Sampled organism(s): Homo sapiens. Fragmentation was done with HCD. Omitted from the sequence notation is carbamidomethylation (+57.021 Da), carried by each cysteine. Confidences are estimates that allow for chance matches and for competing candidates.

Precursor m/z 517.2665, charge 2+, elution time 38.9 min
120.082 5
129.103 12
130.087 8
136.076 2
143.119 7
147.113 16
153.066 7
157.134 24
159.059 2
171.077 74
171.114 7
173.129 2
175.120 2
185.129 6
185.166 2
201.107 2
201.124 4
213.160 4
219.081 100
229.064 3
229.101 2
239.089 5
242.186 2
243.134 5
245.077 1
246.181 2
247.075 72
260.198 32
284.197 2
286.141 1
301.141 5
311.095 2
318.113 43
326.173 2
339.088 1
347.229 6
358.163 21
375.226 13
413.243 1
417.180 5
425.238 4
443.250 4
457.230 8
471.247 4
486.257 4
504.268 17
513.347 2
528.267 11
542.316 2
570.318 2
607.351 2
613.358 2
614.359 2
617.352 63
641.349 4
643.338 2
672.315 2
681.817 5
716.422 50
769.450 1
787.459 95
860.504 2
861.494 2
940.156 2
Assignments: {"y(1)-H2O+": 129.103, "y(1)-NH3+": 130.087, "internal AV-CO": 143.119, "y(1)+": 147.113, "internal AV": 171.114, "internal VL-CO": 185.166, "internal VL": 213.160, "a(2)+": 219.081, "b(2)-H2O+": 229.064, "y(2)-H2O+": 242.186, "internal LE": 243.134, "internal ED": 245.077, "b(2)+": 247.075, "y(2)+": 260.198, "internal AVL": 284.197, "b(3)+": 318.113, "internal LED": 358.163, "y(3)+": 375.226, "internal AVLE": 413.243, "b(4)+": 417.180, "internal VLED": 457.230, "internal LEDI": 471.247, "y(4)-H2O+": 486.257, "y(4)+": 504.268, "y(5)+": 617.352, "y(6)+": 716.422, "y(7)-H2O+": 769.450, "y(7)+": 787.459}
Assignment: DMAVLEDIK
Match confidence: 0.99
Other contenders: none close
Mods: none
Precursor error: +2.2 ppm
Matched intensity: 75%
Backbone bonds with an ion: 7 of 8
Taxon: Homo sapiens
Measured neutral mass: 1032.518 Da
Residues the ladder does not order: D1-M2